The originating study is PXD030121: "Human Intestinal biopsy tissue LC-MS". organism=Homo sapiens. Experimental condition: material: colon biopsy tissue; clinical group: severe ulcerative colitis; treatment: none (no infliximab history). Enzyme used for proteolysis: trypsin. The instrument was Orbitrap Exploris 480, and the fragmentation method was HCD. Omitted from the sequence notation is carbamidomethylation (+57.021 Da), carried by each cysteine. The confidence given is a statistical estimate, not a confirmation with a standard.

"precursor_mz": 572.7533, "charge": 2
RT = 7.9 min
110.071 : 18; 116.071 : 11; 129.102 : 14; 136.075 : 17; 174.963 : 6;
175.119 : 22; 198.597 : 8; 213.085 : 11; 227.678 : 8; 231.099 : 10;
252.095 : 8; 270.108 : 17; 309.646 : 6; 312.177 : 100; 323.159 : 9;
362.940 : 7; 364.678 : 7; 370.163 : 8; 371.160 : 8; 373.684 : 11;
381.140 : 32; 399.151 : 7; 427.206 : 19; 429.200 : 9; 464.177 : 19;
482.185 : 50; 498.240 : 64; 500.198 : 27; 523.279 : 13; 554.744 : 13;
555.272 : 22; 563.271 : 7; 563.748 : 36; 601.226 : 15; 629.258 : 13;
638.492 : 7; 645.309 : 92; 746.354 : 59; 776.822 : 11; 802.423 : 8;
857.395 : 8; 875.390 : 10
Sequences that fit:
- [Glu->pyro-Glu]-EGTETFADHR, leaning
Observed mass: 1143.492 Da
Peak annotations:
110.071 : 18 immonium H; 116.071 : 11 unassigned; 129.102 : 14 unassigned; 136.075 : 17 unassigned; 174.963 : 6 unassigned;
175.119 : 22 y1+; 198.597 : 8 unassigned; 213.085 : 11 int(TE-H2O); 227.678 : 8 unassigned; 231.099 : 10 int(TE);
252.095 : 8 b3-H2O+; 270.108 : 17 b3+; 309.646 : 6 unassigned; 312.177 : 100 y2+; 323.159 : 9 y5++;
362.940 : 7 unassigned; 364.678 : 7 y6-H2O++; 370.163 : 8 unassigned; 371.160 : 8 unassigned; 373.684 : 11 y6++;
381.140 : 32 b4-H2O+; 399.151 : 7 b4+; 427.206 : 19 y3+; 429.200 : 9 y7-H2O++; 464.177 : 19 unassigned;
482.185 : 50 b5-H2O+; 498.240 : 64 y4+; 500.198 : 27 b5+; 523.279 : 13 unassigned; 554.744 : 13 unassigned;
555.272 : 22 unassigned; 563.271 : 7 unassigned; 563.748 : 36 p-H2O++; 601.226 : 15 unassigned; 629.258 : 13 b6-H2O+;
638.492 : 7 unassigned; 645.309 : 92 y5+; 746.354 : 59 y6+; 776.822 : 11 unassigned; 802.423 : 8 unassigned;
857.395 : 8 y7-H2O+; 875.390 : 10 y7+